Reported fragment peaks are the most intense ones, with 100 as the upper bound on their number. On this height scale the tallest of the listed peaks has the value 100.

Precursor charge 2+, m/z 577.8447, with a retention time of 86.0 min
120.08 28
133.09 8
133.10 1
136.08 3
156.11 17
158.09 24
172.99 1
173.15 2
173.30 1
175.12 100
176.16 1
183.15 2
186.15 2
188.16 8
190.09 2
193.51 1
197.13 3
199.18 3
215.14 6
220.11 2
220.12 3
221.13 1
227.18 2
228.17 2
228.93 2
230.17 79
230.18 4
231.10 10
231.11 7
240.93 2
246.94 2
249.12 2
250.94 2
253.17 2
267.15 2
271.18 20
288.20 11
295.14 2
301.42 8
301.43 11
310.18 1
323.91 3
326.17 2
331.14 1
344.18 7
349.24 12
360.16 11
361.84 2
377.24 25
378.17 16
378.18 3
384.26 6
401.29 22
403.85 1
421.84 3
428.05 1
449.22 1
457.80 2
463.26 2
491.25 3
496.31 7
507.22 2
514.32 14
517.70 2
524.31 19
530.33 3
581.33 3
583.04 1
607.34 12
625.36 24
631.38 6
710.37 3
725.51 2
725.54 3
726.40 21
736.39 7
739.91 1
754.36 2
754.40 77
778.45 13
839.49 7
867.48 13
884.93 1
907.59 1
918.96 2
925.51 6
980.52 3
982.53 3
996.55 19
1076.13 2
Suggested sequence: [TMT6plex]-FFTEILR
Assignment confidence: high
Elemental formula: C53[13C]4H88N11[15N]O13
Theoretical neutral mass: 1153.6698 Da
Precursor error: +4.3 ppm
Explained intensity: 76%
Taxon: Mus musculus
Measured neutral mass: 1153.675 Da
Fragment ions: 175.12 (y1), 288.20 (y2), 401.29 (y3), 530.33 (y4), 631.38 (y5), 778.45 (y6), 377.24 (b1), 524.31 (b2), 625.36 (b3), 754.40 (b4), 867.48 (b5), 158.09 (y1-NH3), 271.18 (y2-NH3), 384.26 (y3-NH3), 607.34 (b3-H2O), 736.39 (b4-H2O), 349.24 (a1), 496.31 (a2), 726.40 (a4), 839.49 (a5), 199.18 (internal IL-CO), 221.13 (internal FT-CO), 227.18 (internal IL), 231.10 (internal TE), 231.11 (internal FT-H2O), 249.12 (internal FT), 326.17 (internal TEI-H2O), 344.18 (internal TEI), 360.16 (internal FTE-H2O), 378.17 (internal FTE), 491.25 (internal FTEI), 120.08 (F immonium), 230.17 (cleaved tag)

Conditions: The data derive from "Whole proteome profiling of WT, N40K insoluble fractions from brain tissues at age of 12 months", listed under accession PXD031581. Sample origin: Mus musculus. The sample: run type: fraction series; material: hippocampus; time: 12 months of age; extract: RIPA-insoluble fraction (8 M urea, 2% SDS); tmt mix: wild type and N40K transgenic; fraction: 35. Cleaved with trypsin. These are HCD spectra acquired on Q Exactive HF.